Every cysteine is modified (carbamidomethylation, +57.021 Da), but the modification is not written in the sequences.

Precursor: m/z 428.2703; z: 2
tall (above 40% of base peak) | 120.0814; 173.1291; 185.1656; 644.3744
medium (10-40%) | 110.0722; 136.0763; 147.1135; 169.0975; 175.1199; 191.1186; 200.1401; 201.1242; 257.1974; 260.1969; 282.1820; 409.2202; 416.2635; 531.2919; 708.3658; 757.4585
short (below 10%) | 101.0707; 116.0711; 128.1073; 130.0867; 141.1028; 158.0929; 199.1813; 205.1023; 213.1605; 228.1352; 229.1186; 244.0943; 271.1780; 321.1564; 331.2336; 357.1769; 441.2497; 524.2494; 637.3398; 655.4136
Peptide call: SLNIPAIK [strong, 95%]
Chemical formula: C39H70N10O11
Calculated monoisotopic mass: 854.5226 Da
Intensity explained: 24%
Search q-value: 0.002
Stretches of unproven order: S1-L2, N3-P5
Assigned peaks: 130.0867 y1-NH3; 147.1135 y1; 173.1291 a2; 201.1242 b2; 260.1969 y2; 282.1820 int IPA; 331.2336 y3; 655.4136 y6

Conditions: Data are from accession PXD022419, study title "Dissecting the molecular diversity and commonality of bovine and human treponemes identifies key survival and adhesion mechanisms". Recorded for this sample: organism: Treponema sp. T19; material: cell pellet. Protease for the digest: trypsin. Acquisition instrument: Q Exactive.